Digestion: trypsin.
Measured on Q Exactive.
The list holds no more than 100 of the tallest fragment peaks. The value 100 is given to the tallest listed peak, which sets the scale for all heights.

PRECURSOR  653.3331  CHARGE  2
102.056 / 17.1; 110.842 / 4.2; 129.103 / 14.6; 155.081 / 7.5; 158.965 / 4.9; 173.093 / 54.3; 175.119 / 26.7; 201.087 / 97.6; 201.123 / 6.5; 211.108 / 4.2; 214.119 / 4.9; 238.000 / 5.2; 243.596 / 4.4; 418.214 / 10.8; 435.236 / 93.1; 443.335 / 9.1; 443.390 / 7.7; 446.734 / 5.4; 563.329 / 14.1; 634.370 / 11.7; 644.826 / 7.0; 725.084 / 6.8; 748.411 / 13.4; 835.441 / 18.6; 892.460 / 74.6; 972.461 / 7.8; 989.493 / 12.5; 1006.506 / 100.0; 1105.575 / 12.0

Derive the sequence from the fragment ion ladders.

For precursor m/z 653.3331 and charge 2+: neutral mass 1304.652 Da.

The y series is read from the C-terminus and starts from water plus a proton (19.018):
y1 175.119: +156.101 = R
y3 435.236: +260.117 = possibly L/I + M(+15.99), or P + Y (order not shown)
y4 563.329: +128.093 = K
y5 634.370: +71.041 = A
y6 748.411: +114.041 = N
y7 835.441: +87.030 = S
y8 892.460: +57.019 = G
y9 1006.506: +114.046 = N
y10 1105.575: +99.069 = V
Gap between the last y ion and the whole peptide (MH+): 200.08 = possibly A + E (order not shown)

What the steps support is [200.08]VNGSNAK[260.117]R; they leave the rest open.

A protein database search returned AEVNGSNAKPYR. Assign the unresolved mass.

200.08: AE, 200.080 by calculation
260.117: PY, 260.116 by calculation
Total: 1304.647 Da calculated, 1304.652 Da from the precursor.

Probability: 0.99
Fragment matches: 102.056: E immonium; 173.093: a2; 175.119: y1; 201.087: b2; 214.119: VN internal; 418.214: y3-NH3; 435.236: y3; 446.734: y8^2+; 563.329: y4; 634.370: y5; 748.411: y6; 835.441: y7; 892.460: y8; 1006.506: y9; 1105.575: y10